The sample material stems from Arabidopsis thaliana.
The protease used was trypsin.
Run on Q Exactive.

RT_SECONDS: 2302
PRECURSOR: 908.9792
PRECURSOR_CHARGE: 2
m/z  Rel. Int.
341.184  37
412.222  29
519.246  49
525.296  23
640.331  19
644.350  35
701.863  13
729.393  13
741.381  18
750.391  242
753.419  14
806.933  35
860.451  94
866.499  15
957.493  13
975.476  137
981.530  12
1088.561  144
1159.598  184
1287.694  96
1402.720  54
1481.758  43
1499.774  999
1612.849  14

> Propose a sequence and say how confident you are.
(+57.02)-FLPDKAIDLIDEAGSR (prob. 90%)

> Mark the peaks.
  341.184 int(PDK)
  412.222 int(PDKA)
  640.331 int(PDKAID)
  644.350 y12++
  701.863 y13++
  729.393 b6
  741.381 b13-NH3++
  750.391 y14++
  806.933 y15++
  860.451 y8
  975.476 y9
  1088.561 y10
  1159.598 y11
  1287.694 y12
  1402.720 y13
  1481.758 b13-NH3
  1499.774 y14
  1612.849 y15